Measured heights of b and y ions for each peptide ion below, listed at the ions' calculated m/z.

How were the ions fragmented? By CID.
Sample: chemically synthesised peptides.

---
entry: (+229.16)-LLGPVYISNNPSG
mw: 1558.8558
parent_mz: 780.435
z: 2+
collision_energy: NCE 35
data:
  260.1241: 32  # y(3)
  343.2543: 18  # b(1)
  374.1670: 10  # y(4)
  456.3383: 21  # b(2)
  488.2100: 5  # y(5)
  513.3598: 6  # b(3)
  575.2420: 58  # y(6)
  688.3260: 31  # y(7)
  709.4810: 43  # b(5)
  851.3893: 28  # y(8)
  872.5443: 40  # b(6)
  950.4578: 1  # y(9)
  985.6284: 100  # b(7)
  1047.5105: 5  # y(10)
  1072.6604: 13  # b(8)
  1104.5320: 16  # y(11)
  1186.7034: 14  # b(9)
  1217.6161: 8  # y(12)
  1300.7462: 63  # b(10)

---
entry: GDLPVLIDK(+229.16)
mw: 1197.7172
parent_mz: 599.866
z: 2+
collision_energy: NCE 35
data:
  286.1397: 2  # b(3)
  359.2390: 1  # y(4)++
  376.2757: 44  # y(1)
  383.1925: 2  # b(4)
  457.2996: 72  # y(6)++
  482.2609: 27  # b(5)
  491.3027: 100  # y(2)
  513.8417: 17  # y(7)++
  604.3867: 20  # y(3)
  708.4291: 50  # b(7)
  717.4708: 35  # y(4)
  816.5392: 4  # y(5)
  823.4560: 11  # b(8)
  913.5920: 7  # y(6)
  1026.6760: 1  # y(7)

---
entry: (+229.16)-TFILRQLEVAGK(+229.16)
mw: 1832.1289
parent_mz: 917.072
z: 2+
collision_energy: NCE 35
data:
  331.2179: 7  # b(1)
  376.2757: 19  # y(1)
  433.2972: 43  # y(2)
  478.2863: 9  # b(2)
  494.8107: 2  # b(6)++
  504.3343: 50  # y(3)
  565.3481: 2  # y(8)++
  591.3704: 21  # b(3)
  603.4027: 78  # y(4)
  615.8740: 15  # b(8)++
  621.8902: 3  # y(9)++
  665.4082: 6  # b(9)++
  678.4323: 6  # y(10)++
  700.9268: 9  # b(10)++
  704.4544: 21  # b(4)
  729.4375: 5  # b(11)++
  732.4453: 25  # y(5)
  751.9664: 15  # y(11)++
  845.5294: 22  # y(6)
  860.5555: 26  # b(5)
  973.5880: 28  # y(7)
  988.6141: 8  # b(6)
  1101.6982: 16  # b(7)
  1129.6891: 14  # y(8)
  1230.7407: 100  # b(8)
  1242.7732: 15  # y(9)
  1329.8092: 33  # b(9)
  1355.8572: 11  # y(10)
  1400.8463: 46  # b(10)
  1457.8678: 20  # b(11)
  1502.9257: 11  # y(11)

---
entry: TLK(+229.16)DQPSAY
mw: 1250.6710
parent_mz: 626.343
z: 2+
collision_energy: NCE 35
data:
  253.1183: 3  # y(2)
  340.1503: 2  # y(3)
  408.2448: 1  # b(5)++
  437.2031: 66  # y(4)
  456.7712: 3  # b(6)++
  500.2873: 14  # b(7)++
  519.2769: 5  # y(7)++
  535.8058: 80  # b(8)++
  565.2617: 5  # y(5)
  572.3969: 14  # b(3)
  680.2886: 2  # y(6)
  687.4238: 14  # b(4)
  815.4824: 100  # b(5)
  999.5672: 2  # b(7)
  1037.5465: 4  # y(7)

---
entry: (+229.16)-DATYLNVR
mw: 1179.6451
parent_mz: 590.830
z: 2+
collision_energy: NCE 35
data:
  175.1190: 23  # y(1)
  274.1874: 12  # y(2)
  345.1971: 65  # b(1)
  383.2163: 2  # y(6)++
  388.2303: 20  # y(3)
  416.2343: 20  # b(2)
  418.7349: 3  # y(7)++
  501.3144: 20  # y(4)
  517.2819: 77  # b(3)
  664.3777: 20  # y(5)
  680.3453: 97  # b(4)
  765.4254: 44  # y(6)
  793.4293: 73  # b(5)
  836.4625: 91  # y(7)
  907.4723: 100  # b(6)
  1006.5406: 44  # b(7)